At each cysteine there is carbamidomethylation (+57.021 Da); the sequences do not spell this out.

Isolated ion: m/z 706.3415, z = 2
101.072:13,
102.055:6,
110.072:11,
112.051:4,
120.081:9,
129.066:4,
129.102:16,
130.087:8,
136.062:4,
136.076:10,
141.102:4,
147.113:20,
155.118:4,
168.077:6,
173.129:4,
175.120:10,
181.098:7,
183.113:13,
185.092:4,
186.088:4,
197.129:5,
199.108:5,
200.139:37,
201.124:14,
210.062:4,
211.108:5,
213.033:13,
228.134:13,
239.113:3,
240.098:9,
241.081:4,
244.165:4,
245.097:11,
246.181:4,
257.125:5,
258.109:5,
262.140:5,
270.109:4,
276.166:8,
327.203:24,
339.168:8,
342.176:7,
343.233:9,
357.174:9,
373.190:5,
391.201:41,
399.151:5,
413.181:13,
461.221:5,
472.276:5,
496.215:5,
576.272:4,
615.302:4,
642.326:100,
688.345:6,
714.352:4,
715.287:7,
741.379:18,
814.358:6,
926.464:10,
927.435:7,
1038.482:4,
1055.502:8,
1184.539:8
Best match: NIEEGGAPGDEPVK
Confidence: 99%
Mods: none
Calculated monoisotopic mass: 1410.6627 Da
Mass error: +4.1 ppm
Taxon: Caenorhabditis elegans
Termini: one end was not made by the enzyme
Stretches of unproven order: N1-I2, G5-A7, P8-D10
Peak labels:
147.113: y1
246.181: y2
343.233: y3
472.276: y4
741.379: y7
926.464: y10
1055.502: y11
1184.539: y12
228.134: b2
357.174: b3
129.102: y1-H2O
130.087: y1-NH3
1038.482: y11-NH3
211.108: b2-NH3
339.168: b3-H2O
200.139: a2
186.088: int. GGA
270.109: int. PGD
399.151: int. PGDE
102.055: Imm-E

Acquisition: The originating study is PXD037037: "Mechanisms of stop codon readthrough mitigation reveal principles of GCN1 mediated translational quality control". Organisms in this study: Caenorhabditis elegans and Homo sapiens. Digestion enzyme: trypsin. The mass spectrometer used was Q Exactive HF, with HCD as the fragmentation method.